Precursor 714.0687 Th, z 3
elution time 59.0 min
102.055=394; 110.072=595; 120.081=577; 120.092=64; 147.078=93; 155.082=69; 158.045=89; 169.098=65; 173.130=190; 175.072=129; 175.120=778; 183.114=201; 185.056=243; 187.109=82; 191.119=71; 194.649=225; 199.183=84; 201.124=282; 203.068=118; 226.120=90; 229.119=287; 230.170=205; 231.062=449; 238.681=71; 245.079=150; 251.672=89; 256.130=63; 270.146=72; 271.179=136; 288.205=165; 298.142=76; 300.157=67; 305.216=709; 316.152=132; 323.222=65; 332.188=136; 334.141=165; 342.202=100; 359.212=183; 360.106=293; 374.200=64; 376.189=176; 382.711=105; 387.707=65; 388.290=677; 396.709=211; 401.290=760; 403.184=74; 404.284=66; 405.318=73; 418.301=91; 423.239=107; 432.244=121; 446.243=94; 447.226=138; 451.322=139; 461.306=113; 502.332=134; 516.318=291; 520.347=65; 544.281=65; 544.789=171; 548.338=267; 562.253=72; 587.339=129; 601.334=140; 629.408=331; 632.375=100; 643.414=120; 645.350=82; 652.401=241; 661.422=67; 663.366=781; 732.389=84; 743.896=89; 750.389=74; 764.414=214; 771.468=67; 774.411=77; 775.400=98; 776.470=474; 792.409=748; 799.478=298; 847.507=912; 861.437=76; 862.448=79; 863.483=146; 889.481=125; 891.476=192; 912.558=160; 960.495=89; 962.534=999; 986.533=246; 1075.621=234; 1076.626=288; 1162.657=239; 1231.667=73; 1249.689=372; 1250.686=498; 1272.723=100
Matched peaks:
175.120	y1
632.375	y6
889.481	y9
986.533	y10
418.301	b1
652.401	b3
799.478	b4
912.558	b5
102.055	imm. E
120.081	imm. F
305.216	whole tag
Sequences that fit:
1) [+304.2071]-LSFFLLEPGAETGLVSR, probability 90%
Mods: a TMTpro tag on the N-terminus | Theoretical neutral mass: 2139.1900 Da | Matched intensity: 18% | Protein match: Protocadherin gamma-C3 (Pcdhgc3, Q91XX1) | Species: Mus musculus | Observed mass: 2139.184 Da | Order taken from the database: S2-F3, L6-E7, G9-E11, T12-S16

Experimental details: Derived from Mus musculus. Recorded for this sample: material: medial prefrontal cortex. The digestion used trypsin. The spectra were recorded on Orbitrap Fusion Lumos.